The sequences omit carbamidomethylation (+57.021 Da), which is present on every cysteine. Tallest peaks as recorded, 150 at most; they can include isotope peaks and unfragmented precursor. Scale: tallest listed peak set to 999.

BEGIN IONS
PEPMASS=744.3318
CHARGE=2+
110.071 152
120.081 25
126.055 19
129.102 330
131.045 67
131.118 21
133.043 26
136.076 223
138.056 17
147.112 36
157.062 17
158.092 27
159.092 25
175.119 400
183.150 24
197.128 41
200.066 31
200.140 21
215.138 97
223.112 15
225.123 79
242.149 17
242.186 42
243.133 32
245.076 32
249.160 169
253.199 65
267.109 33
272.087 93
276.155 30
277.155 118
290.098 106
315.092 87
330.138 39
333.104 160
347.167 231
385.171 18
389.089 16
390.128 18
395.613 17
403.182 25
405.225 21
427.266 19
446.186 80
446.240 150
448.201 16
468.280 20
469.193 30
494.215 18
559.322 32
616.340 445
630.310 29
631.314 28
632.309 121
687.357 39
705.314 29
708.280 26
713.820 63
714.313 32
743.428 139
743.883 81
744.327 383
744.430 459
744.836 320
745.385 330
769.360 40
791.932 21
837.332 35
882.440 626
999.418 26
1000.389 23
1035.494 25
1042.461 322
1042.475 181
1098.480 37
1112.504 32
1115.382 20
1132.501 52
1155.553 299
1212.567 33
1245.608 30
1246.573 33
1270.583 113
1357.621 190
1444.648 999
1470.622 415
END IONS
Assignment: (carb)-SSDLCHEGIVGDR (0.90)
Molecular formula: C58H94N20O24S | Theoretical neutral mass: 1486.6471 Da | Explained intensity: 39% | Protein's organism: Nematostella vectensis
Labelled peaks: imm(H) at 110.071; b1 at 131.045; imm(C(cam)) at 133.043; y1-NH3 at 158.092; y1 at 175.119; b2-H2O at 200.066; int HE at 267.109; b3-H2O at 315.092; y3-NH3 at 330.138; b3 at 333.104; y3 at 347.167; b4 at 446.186; y4 at 446.240; y5 at 559.322; y6 at 616.340; prec(2+) at 744.327; y8 at 882.440; y9 at 1042.475; y10 at 1155.553; y11 at 1270.583; y12 at 1357.621

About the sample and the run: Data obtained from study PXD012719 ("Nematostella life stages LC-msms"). The sample comes from Nematostella vectensis. The digestion used trypsin. The instrument was Q Exactive. Fragment peaks have been charge-reduced to 1+ wherever their charge could be determined.